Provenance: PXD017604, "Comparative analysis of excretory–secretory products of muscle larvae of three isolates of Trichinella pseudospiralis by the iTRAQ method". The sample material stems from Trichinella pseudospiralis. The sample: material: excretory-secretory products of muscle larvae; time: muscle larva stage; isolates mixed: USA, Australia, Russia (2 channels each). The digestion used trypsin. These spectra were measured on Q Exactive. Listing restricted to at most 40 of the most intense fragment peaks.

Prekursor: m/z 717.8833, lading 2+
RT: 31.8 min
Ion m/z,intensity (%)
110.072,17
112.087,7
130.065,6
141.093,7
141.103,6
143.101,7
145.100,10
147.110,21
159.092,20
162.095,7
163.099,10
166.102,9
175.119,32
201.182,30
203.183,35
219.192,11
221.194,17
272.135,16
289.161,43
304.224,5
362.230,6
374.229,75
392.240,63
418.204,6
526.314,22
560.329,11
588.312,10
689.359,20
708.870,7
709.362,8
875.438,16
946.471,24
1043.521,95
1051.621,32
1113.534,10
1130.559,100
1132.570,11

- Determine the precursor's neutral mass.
  Evaluating 2 × (m/z − 1.00728) gives 1433.752 Da.

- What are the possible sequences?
  (itraq8)-SPAWTGIENR (0.99)

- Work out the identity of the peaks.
  * 112.087 = R-NH3 immonium
* 159.092 = W immonium
* 175.119 = y1
* 272.135 = y2-NH3
* 289.161 = y2
* 392.240 = b1
* 418.204 = y3
* 560.329 = b3
* 588.312 = y5
* 689.359 = y6
* 708.870 = prec-H2O++
* 709.362 = prec-NH3++
* 875.438 = y7
* 946.471 = y8
* 1043.521 = y9